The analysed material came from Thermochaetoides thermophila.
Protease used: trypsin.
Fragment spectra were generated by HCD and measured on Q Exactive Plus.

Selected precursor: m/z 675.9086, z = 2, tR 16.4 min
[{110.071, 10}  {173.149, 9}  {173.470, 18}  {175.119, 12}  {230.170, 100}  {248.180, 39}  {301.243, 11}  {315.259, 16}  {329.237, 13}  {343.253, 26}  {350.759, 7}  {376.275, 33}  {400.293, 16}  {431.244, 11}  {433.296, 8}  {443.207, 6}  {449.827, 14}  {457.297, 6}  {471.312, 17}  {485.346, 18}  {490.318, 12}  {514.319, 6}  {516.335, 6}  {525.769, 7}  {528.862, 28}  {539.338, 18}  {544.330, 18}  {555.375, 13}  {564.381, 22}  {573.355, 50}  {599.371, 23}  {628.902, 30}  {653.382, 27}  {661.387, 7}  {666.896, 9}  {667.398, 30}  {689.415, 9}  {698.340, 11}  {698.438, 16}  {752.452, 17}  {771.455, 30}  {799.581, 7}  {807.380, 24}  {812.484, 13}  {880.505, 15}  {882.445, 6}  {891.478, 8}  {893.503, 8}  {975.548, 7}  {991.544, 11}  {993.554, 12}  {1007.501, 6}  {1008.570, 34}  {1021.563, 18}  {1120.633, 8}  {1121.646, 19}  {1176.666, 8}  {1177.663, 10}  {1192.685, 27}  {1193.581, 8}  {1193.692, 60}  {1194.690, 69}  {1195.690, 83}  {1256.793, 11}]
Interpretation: (tmt)-IQQVNYK(tmt)
Match confidence: 99%
Modifications: a TMT 6/10/11-plex tag on the N-terminus and a TMT 6/10/11-plex tag on K7
Chemical formula: C56[13C]8H105N13[15N]2O16
Theoretical neutral mass: 1349.8073 Da
Mass error: -3.4 ppm
Intensity explained: 32%
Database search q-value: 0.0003
Protein: MOZ protein represents a chromatin-associated acetyltransferase (CTHT_0027070, G0S6W1)
Location: 357-363
Species: Chaetomium thermophilum
Precursor neutral mass: 1349.803 Da
Interpreted peaks: 376.275 -> y1+; 539.338 -> y2+; 653.382 -> y3+; 752.452 -> y4+; 880.505 -> y5+; 1008.570 -> y6+; 343.253 -> b1+; 471.312 -> b2+; 599.371 -> b3+; 698.438 -> b4+; 812.484 -> b5+; 975.548 -> b6+; 991.544 -> y6-NH3+; 315.259 -> a1+; 667.398 -> prec-NH3++; 230.170 -> cleaved tag